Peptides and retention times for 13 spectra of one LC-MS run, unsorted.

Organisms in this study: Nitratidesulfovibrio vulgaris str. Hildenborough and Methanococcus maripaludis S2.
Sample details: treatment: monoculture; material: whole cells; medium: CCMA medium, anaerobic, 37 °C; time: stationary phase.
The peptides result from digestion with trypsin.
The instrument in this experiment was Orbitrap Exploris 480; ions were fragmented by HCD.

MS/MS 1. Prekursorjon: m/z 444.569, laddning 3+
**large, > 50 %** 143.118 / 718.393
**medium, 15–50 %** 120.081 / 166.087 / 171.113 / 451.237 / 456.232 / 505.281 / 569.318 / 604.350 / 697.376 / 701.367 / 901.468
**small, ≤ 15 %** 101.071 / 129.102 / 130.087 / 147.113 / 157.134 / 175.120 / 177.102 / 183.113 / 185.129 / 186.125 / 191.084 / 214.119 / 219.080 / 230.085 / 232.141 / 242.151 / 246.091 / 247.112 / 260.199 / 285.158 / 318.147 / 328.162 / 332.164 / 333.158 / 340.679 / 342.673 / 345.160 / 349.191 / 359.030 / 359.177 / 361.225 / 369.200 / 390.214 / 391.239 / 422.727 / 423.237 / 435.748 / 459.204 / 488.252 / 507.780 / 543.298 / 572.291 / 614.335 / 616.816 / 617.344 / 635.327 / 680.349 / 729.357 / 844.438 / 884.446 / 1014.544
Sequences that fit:
1) VM(+15.99)ALGFQLSHGR | very strong
Assignments: {"101.071": "Imm-Q", "120.081": "Imm-F", "175.120": "y1", "183.113": "b2-CH4SO", "232.141": "y2", "242.151": "internal ALG", "247.112": "b2", "318.147": "b3", "332.164": "internal M(+15.99)AL", "333.158": "internal GFQ", "340.679": "y6-NH3^2", "349.191": "y6^2", "369.200": "y3", "422.727": "y7^2", "423.237": "prec-CH4SO^3", "451.237": "y8^2", "456.232": "y4", "488.252": "b5", "507.780": "y9^2", "543.298": "y10^2", "569.318": "y5", "616.816": "y11^2", "635.327": "b6", "680.349": "y6-NH3", "697.376": "y6", "844.438": "y7", "884.446": "y8-NH3", "901.468": "y8", "1014.544": "y9"}
Another precursor seems to contribute: GLNVNMIK, 2+, precursor 444.75. Ions: y1 147.113, b2 171.113, y2 260.199, b3 285.158, y3 391.239, y4 505.281, y5 604.350, y6 718.393
Retention time: 23.1 min

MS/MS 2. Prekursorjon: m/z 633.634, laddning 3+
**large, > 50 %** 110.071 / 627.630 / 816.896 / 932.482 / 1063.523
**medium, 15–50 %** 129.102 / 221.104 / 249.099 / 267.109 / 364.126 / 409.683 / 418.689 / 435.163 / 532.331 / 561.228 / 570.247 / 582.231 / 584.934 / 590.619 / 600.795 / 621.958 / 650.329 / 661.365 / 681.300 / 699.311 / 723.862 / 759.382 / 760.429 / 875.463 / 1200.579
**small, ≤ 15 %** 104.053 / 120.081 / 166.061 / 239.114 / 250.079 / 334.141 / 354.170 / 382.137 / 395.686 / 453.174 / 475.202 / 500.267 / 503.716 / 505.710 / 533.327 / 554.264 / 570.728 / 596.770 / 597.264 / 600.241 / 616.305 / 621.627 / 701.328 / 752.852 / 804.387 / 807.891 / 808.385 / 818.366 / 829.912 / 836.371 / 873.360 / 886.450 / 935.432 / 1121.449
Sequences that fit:
1) EHDAFVHMGDVEGATRK | very strong
Assignments: {"104.053": "Imm-M", "110.071": "Imm-H", "120.081": "Imm-F", "129.102": "y1-H2O", "239.114": "a2", "249.099": "b2-H2O", "267.109": "b2", "334.141": "internal DAF", "364.126": "b3-H2O", "382.137": "b3", "409.683": "b7-H2O^2", "418.689": "b7^2", "435.163": "b4-H2O", "453.174": "b4", "475.202": "b8-H2O^2", "503.716": "b9-H2O^2", "561.228": "b10-H2O^2", "582.231": "b5-H2O", "590.619": "y16^3", "600.241": "b5", "600.795": "y11^2", "627.630": "prec-H2O^3", "650.329": "y12^2", "661.365": "y6", "681.300": "b6-H2O", "699.311": "b6", "723.862": "y13^2", "759.382": "y14^2", "760.429": "y7", "807.891": "y15-H2O^2", "808.385": "y15-NH3^2", "816.896": "y15^2", "818.366": "b7-H2O", "836.371": "b7", "875.463": "y8", "932.482": "y9", "1063.523": "y10", "1121.449": "b10-H2O", "1200.579": "y11"}
Retention time: 16.2 min

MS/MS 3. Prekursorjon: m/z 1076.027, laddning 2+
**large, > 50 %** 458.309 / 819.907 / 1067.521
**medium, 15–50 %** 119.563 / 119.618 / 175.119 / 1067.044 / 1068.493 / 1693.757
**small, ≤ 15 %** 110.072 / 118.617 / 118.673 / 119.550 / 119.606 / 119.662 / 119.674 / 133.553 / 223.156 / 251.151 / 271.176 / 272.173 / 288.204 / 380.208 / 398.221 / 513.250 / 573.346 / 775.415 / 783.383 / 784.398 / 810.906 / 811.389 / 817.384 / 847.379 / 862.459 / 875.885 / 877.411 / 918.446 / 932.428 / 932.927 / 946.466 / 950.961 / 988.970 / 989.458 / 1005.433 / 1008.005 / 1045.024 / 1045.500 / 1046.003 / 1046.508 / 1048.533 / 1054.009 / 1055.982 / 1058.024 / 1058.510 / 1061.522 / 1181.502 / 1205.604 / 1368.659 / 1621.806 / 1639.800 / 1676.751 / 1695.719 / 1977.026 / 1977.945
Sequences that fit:
1) HLFDNRYGTGQSAMDGIIR | very strong
Assignments: {"110.072": "Imm-H", "175.119": "y1", "223.156": "a2", "251.151": "b2", "271.176": "y2-NH3", "288.204": "y2", "380.208": "b3-H2O", "398.221": "b3", "458.309": "y4", "513.250": "b4", "573.346": "y5", "775.415": "y7", "783.383": "b6", "810.906": "y15-H2O^2", "811.389": "y15-NH3^2", "819.907": "y15^2", "847.379": "b15^2", "862.459": "y8", "875.885": "b16^2", "877.411": "y16^2", "932.428": "b17^2", "932.927": "b17^2 isotope", "946.466": "b7", "950.961": "y17^2", "988.970": "b18^2", "1067.521": "prec-NH3^2", "1205.604": "y12", "1368.659": "y13", "1621.806": "y15-NH3", "1693.757": "b15"}
Retention time: 26.7 min

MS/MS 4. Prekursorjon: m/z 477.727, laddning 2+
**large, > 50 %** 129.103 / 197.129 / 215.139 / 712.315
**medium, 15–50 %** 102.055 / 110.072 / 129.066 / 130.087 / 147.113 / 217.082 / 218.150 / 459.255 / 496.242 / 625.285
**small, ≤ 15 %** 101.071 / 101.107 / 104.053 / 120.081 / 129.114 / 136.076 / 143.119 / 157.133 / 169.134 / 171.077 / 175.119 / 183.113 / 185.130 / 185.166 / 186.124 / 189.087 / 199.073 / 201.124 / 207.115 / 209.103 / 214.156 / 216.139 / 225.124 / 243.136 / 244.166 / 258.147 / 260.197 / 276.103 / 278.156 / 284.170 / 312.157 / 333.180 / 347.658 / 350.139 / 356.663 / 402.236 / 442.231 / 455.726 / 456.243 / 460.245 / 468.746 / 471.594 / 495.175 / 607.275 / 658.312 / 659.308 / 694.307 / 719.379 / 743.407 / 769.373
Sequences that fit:
1) EISEYDAK | very strong
Assignments: {"101.107": "Imm-K", "102.055": "a1", "129.103": "y1-H2O", "130.087": "y1-NH3", "136.076": "Imm-Y", "147.113": "y1", "189.087": "internal SE-CO", "199.073": "internal SE-H2O", "201.124": "y2-NH3", "215.139": "a2", "217.082": "internal SE", "218.150": "y2", "225.124": "b2-H2O", "243.136": "b2", "312.157": "b3-H2O", "333.180": "y3", "347.658": "y6-H2O^2", "350.139": "internal YDA", "356.663": "y6^2", "495.175": "internal SEYD", "496.242": "y4", "607.275": "y5-H2O", "625.285": "y5", "694.307": "y6-H2O", "712.315": "y6"}
Retention time: 11.2 min

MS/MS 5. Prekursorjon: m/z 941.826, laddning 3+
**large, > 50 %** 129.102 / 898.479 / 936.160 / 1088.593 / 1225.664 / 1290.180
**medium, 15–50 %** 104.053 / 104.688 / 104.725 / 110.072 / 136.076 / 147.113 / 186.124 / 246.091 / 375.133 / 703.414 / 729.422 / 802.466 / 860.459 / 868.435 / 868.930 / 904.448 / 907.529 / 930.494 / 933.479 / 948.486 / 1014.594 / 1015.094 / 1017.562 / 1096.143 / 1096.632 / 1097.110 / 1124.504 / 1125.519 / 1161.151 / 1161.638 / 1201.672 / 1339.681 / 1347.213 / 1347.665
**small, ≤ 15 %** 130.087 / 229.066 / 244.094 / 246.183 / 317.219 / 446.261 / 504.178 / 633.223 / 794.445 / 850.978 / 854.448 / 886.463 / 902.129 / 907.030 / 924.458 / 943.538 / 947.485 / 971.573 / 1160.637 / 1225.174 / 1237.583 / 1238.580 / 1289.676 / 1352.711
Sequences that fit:
1) MNEEEYSKIIEAGKIASQVKEEAVK | very strong
Assignments: {"104.053": "Imm-M", "129.102": "y1-H2O", "130.087": "y1-NH3", "136.076": "Imm-Y", "147.113": "y1", "229.066": "b2-NH3", "246.091": "b2", "246.183": "y2", "317.219": "y3", "375.133": "b3", "446.261": "y4", "504.178": "b4", "633.223": "b5", "729.422": "y14^2", "802.466": "y7", "868.435": "b15^2", "868.930": "b15^2 isotope", "907.030": "y17^2", "907.529": "y17^2 isotope", "936.160": "prec-NH3^3", "947.485": "b17^2", "1014.594": "y19^2", "1015.094": "y19^2 isotope", "1017.562": "y9", "1088.593": "y10", "1124.504": "b9", "1160.637": "y21^2", "1201.672": "y11", "1225.174": "y22^2", "1237.583": "b10", "1238.580": "b10 isotope", "1289.676": "y23^2"}
Retention time: 30.6 min

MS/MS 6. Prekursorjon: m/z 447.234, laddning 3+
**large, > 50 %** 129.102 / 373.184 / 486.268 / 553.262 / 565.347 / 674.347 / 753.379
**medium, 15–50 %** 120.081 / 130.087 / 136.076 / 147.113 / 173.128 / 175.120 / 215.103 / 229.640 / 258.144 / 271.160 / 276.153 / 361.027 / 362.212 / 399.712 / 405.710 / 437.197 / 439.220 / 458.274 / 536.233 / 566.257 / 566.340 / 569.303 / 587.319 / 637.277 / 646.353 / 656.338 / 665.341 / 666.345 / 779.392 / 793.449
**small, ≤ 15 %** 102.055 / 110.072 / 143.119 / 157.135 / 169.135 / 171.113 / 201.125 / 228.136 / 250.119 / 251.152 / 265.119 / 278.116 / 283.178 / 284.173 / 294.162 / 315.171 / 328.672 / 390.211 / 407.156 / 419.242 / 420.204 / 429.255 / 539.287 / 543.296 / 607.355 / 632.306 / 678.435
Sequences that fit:
1) TRDLTSLNYEK | very strong
Assignments: {"102.055": "Imm-E", "129.102": "y1-H2O", "130.087": "y1-NH3", "136.076": "Imm-Y", "147.113": "y1", "173.128": "internal SL-CO", "201.125": "internal SL", "228.136": "internal LN", "250.119": "internal NY-CO", "258.144": "y2-H2O", "276.153": "y2", "278.116": "internal NY", "294.162": "b5^2", "328.672": "b6-H2O^2", "373.184": "b3", "407.156": "internal NYE", "439.220": "y3", "458.274": "a4", "486.268": "b4", "536.233": "y4-NH3", "553.262": "y4", "569.303": "b5-H2O", "587.319": "b5", "646.353": "a6", "656.338": "b6-H2O", "666.345": "y5", "674.347": "b6", "753.379": "y6"}
Retention time: 16.3 min

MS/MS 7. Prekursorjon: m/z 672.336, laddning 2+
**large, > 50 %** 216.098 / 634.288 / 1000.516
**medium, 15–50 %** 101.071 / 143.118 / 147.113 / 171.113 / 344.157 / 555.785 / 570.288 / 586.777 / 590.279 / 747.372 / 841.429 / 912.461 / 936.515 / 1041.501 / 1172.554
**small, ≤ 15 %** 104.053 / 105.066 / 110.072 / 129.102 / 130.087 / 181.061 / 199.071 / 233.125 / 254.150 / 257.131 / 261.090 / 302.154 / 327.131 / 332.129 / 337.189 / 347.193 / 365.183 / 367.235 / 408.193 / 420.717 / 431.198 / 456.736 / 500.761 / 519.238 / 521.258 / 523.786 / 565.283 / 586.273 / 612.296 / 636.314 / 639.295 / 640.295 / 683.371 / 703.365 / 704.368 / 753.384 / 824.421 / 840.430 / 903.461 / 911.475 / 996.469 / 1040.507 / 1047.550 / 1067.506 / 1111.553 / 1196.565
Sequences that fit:
1) SQQPGVLPENM(+15.99)K | very strong
Assignments: {"101.071": "Imm-Q", "104.053": "Imm-M", "129.102": "y1-H2O", "130.087": "y1-NH3", "147.113": "y1", "199.071": "b2-NH3", "216.098": "b2", "254.150": "internal PGV", "327.131": "b3-NH3", "344.157": "b3", "365.183": "y6-H2O^2", "367.235": "internal PGVL", "408.193": "y3", "500.761": "y9^2", "555.785": "y10-H2O^2", "570.288": "y5-CH4SO", "634.288": "y5", "683.371": "y6-CH4SO", "747.372": "y6", "903.461": "y8", "936.515": "y9-CH4SO", "1000.516": "y9", "1111.553": "y10-NH3"}
Another precursor seems to contribute: AVMEAHLAGDAEK, 2+, precursor 671.33. Ions: b2 171.113, b3 302.154, y3 347.193, b4 431.198, y6 590.279, b6 639.295, y7 703.365, y10 1040.507
Retention time: 13.2 min

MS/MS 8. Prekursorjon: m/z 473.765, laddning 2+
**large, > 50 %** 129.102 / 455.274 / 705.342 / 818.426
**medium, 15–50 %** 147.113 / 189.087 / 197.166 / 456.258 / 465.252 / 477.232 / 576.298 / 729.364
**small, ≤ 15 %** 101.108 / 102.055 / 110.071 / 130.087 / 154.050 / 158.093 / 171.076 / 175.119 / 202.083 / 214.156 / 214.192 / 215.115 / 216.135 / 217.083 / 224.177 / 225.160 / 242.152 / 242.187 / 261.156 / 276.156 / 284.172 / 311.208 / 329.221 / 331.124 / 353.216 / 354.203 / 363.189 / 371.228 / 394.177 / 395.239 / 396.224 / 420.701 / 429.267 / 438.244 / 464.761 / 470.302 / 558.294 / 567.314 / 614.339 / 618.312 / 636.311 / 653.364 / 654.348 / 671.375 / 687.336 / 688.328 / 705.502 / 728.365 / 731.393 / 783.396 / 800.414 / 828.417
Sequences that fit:
1) KIEVNSEK | very strong
Assignments: {"101.108": "a1", "102.055": "Imm-E", "129.102": "y1-H2O", "130.087": "y1-NH3", "147.113": "y1", "189.087": "internal SE-CO", "202.083": "internal NS", "214.192": "a2", "217.083": "internal SE", "224.177": "b2-H2O", "225.160": "b2-NH3", "242.187": "b2", "276.156": "y2", "331.124": "internal NSE", "353.216": "b3-H2O", "354.203": "b3-NH3", "363.189": "y3", "371.228": "b3", "464.761": "prec-H2O^2", "465.252": "prec-NH3^2", "470.302": "b4", "477.232": "y4", "558.294": "y5-H2O", "567.314": "b5-NH3", "576.298": "y5", "653.364": "b6-H2O", "654.348": "b6-NH3", "671.375": "b6", "687.336": "y6-H2O", "705.342": "y6", "783.396": "b7-NH3", "800.414": "b7", "818.426": "y7"}
Retention time: 7.4 min

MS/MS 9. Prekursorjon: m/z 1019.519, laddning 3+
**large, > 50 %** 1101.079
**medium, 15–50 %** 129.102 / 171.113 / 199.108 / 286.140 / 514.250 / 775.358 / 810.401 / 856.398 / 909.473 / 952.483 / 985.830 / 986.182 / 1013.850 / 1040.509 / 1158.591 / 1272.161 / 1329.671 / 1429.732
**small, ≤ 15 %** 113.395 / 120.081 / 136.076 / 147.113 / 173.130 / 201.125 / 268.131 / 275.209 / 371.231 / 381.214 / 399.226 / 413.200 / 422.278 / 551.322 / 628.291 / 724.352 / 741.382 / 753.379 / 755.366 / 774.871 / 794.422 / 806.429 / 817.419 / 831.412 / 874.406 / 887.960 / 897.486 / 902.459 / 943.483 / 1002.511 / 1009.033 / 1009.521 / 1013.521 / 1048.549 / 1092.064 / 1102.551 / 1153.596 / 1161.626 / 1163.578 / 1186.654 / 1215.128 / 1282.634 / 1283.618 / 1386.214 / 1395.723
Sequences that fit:
1) TPSIDNLDPFYREILEIMVGSDEFKK | very strong
Assignments: {"120.081": "Imm-F", "129.102": "y1-H2O", "136.076": "Imm-Y", "147.113": "y1", "171.113": "a2", "173.130": "internal SI-CO", "199.108": "b2", "201.125": "internal SI", "268.131": "b3-H2O", "275.209": "y2", "286.140": "b3", "371.231": "a4", "381.214": "b4-H2O", "399.226": "b4", "422.278": "y3", "514.250": "b5", "551.322": "y4", "628.291": "b6", "724.352": "b7-NH3", "741.382": "b7", "753.379": "y6", "774.871": "b13^2", "806.429": "internal PFYREI", "810.401": "y7", "831.412": "b14^2", "856.398": "b8", "887.960": "b15^2", "897.486": "y15^2", "909.473": "y8", "943.483": "b16-H2O^2", "952.483": "b16^2", "1009.033": "b17^2", "1013.521": "prec-H2O^3", "1013.850": "prec-NH3^3", "1040.509": "y9", "1092.064": "y18-H2O^2", "1101.079": "y18^2", "1153.596": "y10", "1158.591": "y19^2", "1215.128": "y20^2", "1272.161": "y21^2", "1282.634": "y11", "1329.671": "y22^2", "1386.214": "y23^2", "1395.723": "y12", "1429.732": "y24^2"}
Retention time: 54.5 min

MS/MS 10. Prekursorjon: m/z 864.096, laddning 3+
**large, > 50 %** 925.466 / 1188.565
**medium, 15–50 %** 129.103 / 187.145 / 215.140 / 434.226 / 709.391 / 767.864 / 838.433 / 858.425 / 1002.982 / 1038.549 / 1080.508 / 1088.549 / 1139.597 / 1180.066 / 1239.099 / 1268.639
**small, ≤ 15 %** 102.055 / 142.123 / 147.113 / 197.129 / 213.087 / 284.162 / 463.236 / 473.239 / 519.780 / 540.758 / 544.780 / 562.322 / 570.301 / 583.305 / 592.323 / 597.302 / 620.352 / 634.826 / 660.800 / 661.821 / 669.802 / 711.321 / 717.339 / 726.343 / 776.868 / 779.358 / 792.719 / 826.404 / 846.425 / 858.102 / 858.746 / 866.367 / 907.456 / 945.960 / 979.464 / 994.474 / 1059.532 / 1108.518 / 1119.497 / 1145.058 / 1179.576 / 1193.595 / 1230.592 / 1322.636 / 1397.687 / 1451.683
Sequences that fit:
1) LTSGNINHENLEETISEFKGTEK | very strong
Assignments: {"102.055": "Imm-E", "129.103": "y1-H2O", "147.113": "y1", "187.145": "a2", "197.129": "b2-H2O", "215.140": "b2", "284.162": "b3-H2O", "434.226": "y4", "463.236": "y8^2", "473.239": "b5", "519.780": "y9^2", "540.758": "b10^2", "562.322": "y5", "570.301": "y10^2", "597.302": "b11^2", "634.826": "y11^2", "661.821": "b12^2", "709.391": "y6", "717.339": "b13-H2O^2", "726.343": "b13^2", "767.864": "b14-H2O^2", "776.868": "b14^2", "792.719": "y21^3", "826.404": "y22^3", "838.433": "y7", "858.425": "prec-NH3^3", "907.456": "y8-H2O", "925.466": "y8", "945.960": "y16^2", "994.474": "y17-NH3^2", "1002.982": "y17^2", "1038.549": "y9", "1059.532": "y18^2", "1080.508": "b10", "1139.597": "y10", "1145.058": "y20^2", "1179.576": "y21-H2O^2", "1180.066": "y21-NH3^2", "1188.565": "y21^2", "1193.595": "b11", "1230.592": "y22-NH3^2", "1239.099": "y22^2", "1268.639": "y11", "1322.636": "b12", "1397.687": "y12", "1451.683": "b13"}
Retention time: 28.1 min

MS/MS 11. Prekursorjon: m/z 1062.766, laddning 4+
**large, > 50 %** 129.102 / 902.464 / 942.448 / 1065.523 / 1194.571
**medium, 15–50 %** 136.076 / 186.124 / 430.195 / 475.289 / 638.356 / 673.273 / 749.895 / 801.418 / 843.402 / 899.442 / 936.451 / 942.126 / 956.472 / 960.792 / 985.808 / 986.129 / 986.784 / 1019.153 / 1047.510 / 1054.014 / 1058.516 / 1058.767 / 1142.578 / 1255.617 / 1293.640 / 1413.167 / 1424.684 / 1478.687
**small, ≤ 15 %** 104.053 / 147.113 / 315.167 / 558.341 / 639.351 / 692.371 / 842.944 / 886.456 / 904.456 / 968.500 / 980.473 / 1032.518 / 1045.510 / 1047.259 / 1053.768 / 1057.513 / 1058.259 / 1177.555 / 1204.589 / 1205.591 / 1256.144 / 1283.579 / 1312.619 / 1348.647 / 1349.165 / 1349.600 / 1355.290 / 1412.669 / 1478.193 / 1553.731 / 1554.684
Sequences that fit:
1) GKEDGADGIISVKLDSVSYKSEETGEEMVEYTYYGTAVK | very strong
Assignments: {"104.053": "Imm-M", "129.102": "y1-H2O", "136.076": "Imm-Y", "147.113": "y1", "186.124": "b2", "315.167": "b3", "430.195": "b4", "475.289": "y5", "638.356": "y6", "673.273": "b7", "692.371": "b14^2", "749.895": "b15^2", "801.418": "y7", "842.944": "b17^2", "886.456": "b18^2", "902.464": "y8", "942.126": "b27^3", "956.472": "b10", "985.808": "b28^3", "1047.510": "y9-H2O", "1058.259": "prec-H2O^4", "1058.516": "prec-NH3^4", "1058.767": "prec-NH3^4 isotope", "1065.523": "y9", "1142.578": "b12", "1177.555": "y10-NH3", "1194.571": "y10", "1204.589": "b23^2", "1293.640": "y11", "1412.669": "b27^2", "1413.167": "b27^2 isotope", "1424.684": "y12", "1478.193": "b28^2", "1478.687": "b28^2 isotope", "1553.731": "y13"}
Retention time: 36.1 min

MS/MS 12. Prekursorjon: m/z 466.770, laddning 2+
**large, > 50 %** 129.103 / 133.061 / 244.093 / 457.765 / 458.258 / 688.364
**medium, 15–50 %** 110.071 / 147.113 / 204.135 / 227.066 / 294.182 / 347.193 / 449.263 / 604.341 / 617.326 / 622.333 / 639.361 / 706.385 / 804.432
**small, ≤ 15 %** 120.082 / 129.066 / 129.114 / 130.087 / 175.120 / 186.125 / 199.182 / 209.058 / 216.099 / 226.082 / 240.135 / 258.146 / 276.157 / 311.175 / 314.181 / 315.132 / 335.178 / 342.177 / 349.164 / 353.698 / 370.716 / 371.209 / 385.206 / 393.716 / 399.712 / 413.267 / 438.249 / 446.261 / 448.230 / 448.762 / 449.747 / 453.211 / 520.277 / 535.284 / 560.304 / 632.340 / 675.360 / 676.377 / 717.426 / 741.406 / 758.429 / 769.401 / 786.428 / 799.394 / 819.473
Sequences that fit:
1) QKRPEFK | strong
Assignments: {"120.082": "Imm-F", "129.103": "y1-H2O", "129.114": "Imm-R", "130.087": "y1-NH3", "147.113": "y1", "240.135": "b2-NH3", "294.182": "y2", "311.175": "b5-H2O^2", "385.206": "b6-NH3^2", "393.716": "b6^2", "413.267": "b3", "457.765": "prec-H2O^2", "458.258": "prec-NH3^2", "520.277": "y4", "622.333": "b5-NH3", "639.361": "b5", "676.377": "y5", "758.429": "a6", "769.401": "b6-NH3", "786.428": "b6"}
Retention time: 7.2 min

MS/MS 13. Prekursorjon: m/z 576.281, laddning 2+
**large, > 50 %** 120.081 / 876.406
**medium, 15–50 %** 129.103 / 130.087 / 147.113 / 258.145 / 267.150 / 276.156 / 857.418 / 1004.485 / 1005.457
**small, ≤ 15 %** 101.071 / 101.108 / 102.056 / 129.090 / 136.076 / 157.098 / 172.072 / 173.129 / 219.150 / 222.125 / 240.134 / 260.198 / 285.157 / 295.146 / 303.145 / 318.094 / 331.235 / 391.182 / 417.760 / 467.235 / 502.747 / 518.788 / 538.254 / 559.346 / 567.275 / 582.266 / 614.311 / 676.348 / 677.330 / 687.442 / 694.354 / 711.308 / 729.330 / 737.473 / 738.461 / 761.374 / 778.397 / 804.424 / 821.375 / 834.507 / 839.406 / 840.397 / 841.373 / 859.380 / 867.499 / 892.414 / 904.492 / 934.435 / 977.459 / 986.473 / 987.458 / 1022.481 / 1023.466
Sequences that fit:
1) FFYRFDEK | very strong
Assignments: {"101.108": "Imm-K", "102.056": "Imm-E", "120.081": "Imm-F", "129.103": "y1-H2O", "130.087": "y1-NH3", "136.076": "Imm-Y", "147.113": "y1", "258.145": "y2-H2O", "267.150": "a2", "276.156": "y2", "295.146": "b2", "391.182": "y3", "502.747": "y7^2", "538.254": "y4", "567.275": "prec-H2O^2", "582.266": "internal YRFD", "614.311": "b4", "676.348": "y5-H2O", "677.330": "y5-NH3", "694.354": "y5", "761.374": "b5", "839.406": "y6-H2O", "840.397": "y6-NH3", "857.418": "y6", "859.380": "b6-NH3", "876.406": "b6", "977.459": "a7", "986.473": "y7-H2O", "987.458": "y7-NH3", "1004.485": "y7", "1005.457": "b7"}
Retention time: 25.0 min